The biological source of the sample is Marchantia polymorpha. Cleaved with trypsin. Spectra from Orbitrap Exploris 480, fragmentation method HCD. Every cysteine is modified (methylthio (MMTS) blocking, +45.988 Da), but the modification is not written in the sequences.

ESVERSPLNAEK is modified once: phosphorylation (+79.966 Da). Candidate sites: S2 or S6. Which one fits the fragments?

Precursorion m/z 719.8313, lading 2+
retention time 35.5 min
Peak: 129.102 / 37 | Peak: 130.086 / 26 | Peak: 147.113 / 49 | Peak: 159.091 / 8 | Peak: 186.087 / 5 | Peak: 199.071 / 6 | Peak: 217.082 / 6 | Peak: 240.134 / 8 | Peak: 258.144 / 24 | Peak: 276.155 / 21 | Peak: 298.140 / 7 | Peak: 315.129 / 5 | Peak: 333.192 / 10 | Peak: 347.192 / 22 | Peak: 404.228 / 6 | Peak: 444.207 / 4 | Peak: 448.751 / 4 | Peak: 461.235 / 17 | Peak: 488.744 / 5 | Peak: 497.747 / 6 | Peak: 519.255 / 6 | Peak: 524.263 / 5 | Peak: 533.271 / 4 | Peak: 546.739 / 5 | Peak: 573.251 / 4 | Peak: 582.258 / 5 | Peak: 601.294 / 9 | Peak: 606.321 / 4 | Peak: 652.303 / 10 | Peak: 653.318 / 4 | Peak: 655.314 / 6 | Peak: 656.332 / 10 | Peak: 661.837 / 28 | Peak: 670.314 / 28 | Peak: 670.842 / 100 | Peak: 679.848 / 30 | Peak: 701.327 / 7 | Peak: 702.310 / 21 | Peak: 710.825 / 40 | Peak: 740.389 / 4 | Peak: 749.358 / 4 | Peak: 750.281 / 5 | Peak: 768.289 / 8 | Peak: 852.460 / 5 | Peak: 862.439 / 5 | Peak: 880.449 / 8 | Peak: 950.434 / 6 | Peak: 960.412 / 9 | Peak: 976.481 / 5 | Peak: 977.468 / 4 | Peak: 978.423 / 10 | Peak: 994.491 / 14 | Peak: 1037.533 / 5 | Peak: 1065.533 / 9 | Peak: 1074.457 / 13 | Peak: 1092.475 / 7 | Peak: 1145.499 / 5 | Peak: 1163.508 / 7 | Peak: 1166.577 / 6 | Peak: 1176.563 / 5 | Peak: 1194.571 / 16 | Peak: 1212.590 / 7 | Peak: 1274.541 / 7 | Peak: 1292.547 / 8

For b2 at 217.082 and b5 at 601.294, S6 gives a match and placement on S2 gives none. Site assignment: S6 (ESVERS[Phospho]PLNAEK).

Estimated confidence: near certain
Peak identities:
- 670.84: parent-H3PO4++
- 147.11: y1
- 710.83: parent-H2O++
- 129.10: y1-H2O
- 670.31: b6-H3PO4
- 130.09: y1-NH3
- 258.14: y2-H2O
- 347.19: y3
- 276.16: y2
- 461.24: y4
- 1194.57: b11-H3PO4
- 1074.46: b9-H2O
- 978.42: b8
- 1065.53: b10-H3PO4
- 601.29: b5
- 960.41: b8-H2O
- 1292.55: b11
- 880.45: b8-H3PO4
- 768.29: b6
- 298.14: b3-H2O
- 1092.48: b9
- 1274.54: b11-H2O
- 1163.51: b10
- 655.31: y11++
- 217.08: b2
- 950.43: a8
- 199.07: b2-H2O
- 750.28: b6-H2O
- 582.26: b10++
- 1145.50: b10-H2O
- 315.13: int(NAE)
- 186.09: int(NA)
- 546.74: b9++
- 444.21: y4-NH3
- 606.32: y11-H3PO4++
- 533.27: b10-H3PO4++
- 448.75: y8-H3PO4++
- 740.39: y7-H3PO4
- 573.25: b10-H2O++